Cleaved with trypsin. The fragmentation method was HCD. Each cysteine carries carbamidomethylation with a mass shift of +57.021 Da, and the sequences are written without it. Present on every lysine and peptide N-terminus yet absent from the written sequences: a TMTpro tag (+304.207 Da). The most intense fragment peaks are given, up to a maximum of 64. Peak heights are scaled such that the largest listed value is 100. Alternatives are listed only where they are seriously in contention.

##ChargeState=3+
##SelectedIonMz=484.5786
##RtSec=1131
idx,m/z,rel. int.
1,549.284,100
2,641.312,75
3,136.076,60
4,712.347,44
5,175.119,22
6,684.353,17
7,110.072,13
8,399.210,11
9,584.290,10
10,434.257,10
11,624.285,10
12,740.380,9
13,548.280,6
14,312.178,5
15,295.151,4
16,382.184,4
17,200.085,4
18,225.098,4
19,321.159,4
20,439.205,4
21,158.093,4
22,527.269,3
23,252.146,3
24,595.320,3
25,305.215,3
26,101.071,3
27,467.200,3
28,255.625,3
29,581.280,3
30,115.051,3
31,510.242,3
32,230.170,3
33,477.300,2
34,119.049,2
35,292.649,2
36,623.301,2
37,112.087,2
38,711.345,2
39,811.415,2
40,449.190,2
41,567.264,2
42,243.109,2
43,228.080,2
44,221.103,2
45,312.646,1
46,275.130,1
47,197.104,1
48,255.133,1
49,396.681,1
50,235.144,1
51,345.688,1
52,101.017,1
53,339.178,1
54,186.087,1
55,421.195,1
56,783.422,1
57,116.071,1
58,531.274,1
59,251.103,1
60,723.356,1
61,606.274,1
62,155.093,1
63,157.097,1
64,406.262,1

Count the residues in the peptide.
Peptide length = 10 residues.

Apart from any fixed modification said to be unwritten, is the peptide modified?
No, none.

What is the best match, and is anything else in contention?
{"EDYVGGQSHR": "99%"}

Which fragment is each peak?
b2 549.284
y6 641.312
imm Y 136.076
b3 712.347
y1 175.119
a3 684.353
imm H 110.072
y3 399.210
y5 584.290
b1 434.257
y6-17 624.285
y7 740.380
y2 312.178
y2-17 295.151
y3-17 382.184
internal SH 225.098
y6^2 321.159
y1-17 158.093
y4 527.269
whole tag 305.215
imm Q 101.071
y4-17^2 255.625
internal GG 115.051
y4-17 510.242
y5^2 292.649
y6-18 623.301
imm R-17 112.087
b4 811.415
y5-17 567.264
internal GGQ 243.109
y6-17^2 312.646
internal SH-28 197.104
y4-18^2 255.133
internal GQ 186.087
a4 783.422
b2-18 531.274
y7-17 723.356
internal VG 157.097
a1 406.262

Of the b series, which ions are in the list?
b1, b2, b3 and b4.

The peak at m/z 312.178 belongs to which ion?
At m/z 312.178: y2, corresponding to the last 2 residues (HR), charge 1+.

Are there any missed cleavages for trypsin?
No missed sites.